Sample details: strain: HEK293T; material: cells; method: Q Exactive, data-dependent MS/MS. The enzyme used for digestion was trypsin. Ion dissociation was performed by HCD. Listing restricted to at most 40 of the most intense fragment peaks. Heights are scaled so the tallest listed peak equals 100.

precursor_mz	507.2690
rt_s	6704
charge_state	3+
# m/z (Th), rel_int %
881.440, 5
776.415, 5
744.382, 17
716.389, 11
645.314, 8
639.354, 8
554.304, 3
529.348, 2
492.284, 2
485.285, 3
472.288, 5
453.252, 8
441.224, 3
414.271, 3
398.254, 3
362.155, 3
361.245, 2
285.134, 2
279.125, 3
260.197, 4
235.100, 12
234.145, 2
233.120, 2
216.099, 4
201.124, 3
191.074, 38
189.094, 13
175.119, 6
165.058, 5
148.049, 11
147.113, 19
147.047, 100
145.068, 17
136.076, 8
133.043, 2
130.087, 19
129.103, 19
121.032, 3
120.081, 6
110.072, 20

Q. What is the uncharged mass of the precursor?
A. Neutral mass: 1518.785 Da; formula: (m/z − 1.00728) × 3.

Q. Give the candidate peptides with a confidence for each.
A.
- RIQSC(cam)VHFMTLK, very high

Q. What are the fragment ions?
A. imm. H = 110.07; imm. F = 120.08; y1-18 = 129.10; y1-17 = 130.09; imm. C(cam) = 133.04; y1 = 147.11; y2 = 260.20; y3 = 361.25; b3 = 398.25; b7(2+) = 441.22; b4 = 485.29; y4 = 492.28; y5 = 639.35; b5 = 645.31; a6 = 716.39; b6 = 744.38; y6 = 776.42; b7 = 881.44

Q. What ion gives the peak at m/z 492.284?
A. The signal at m/z 492.284 is annotated y4: the last 4 residues (MTLK), charge 1+.

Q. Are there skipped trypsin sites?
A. Total missed: 1 (after R1).

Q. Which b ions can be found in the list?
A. b3, b4, b5, b6 and b7.